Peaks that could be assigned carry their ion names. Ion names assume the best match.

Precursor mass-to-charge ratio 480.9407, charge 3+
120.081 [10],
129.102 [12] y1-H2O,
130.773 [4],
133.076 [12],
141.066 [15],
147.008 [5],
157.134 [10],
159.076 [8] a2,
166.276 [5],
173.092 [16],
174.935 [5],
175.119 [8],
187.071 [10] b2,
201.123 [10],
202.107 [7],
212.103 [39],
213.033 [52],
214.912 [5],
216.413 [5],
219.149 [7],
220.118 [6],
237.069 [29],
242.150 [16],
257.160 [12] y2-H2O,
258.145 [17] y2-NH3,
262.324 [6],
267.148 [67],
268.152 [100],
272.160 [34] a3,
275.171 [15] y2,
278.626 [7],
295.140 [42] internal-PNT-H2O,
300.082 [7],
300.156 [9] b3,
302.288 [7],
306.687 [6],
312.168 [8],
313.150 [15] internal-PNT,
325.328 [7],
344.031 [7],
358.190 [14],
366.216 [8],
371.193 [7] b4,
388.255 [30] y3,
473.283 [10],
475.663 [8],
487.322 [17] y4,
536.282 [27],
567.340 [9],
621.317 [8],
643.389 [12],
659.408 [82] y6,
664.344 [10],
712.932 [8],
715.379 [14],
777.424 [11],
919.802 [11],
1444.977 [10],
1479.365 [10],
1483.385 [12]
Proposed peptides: {"ADLAPNTVTAVLQK": "99%"}
Precursor mass error: +1.3 ppm | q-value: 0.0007 | From protein: Protein GrpE (grpE, A0A2K8UH96) | Order taken from the database: A1-D2, P5-V8, T9-A10, Q13-K14

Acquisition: Source species: Candidatus Thiodictyon syntrophicum str. Cad16. The sample: strain: Cad16T; genome: GCA_002813775.1; material: cells from in situ dialysis bag culture; medium: autotrophic Pfennig's medium II; setting: Lake Cadagno chemocline, in situ. Proteins were proteolysed with trypsin. Instrument: Q Exactive, HCD.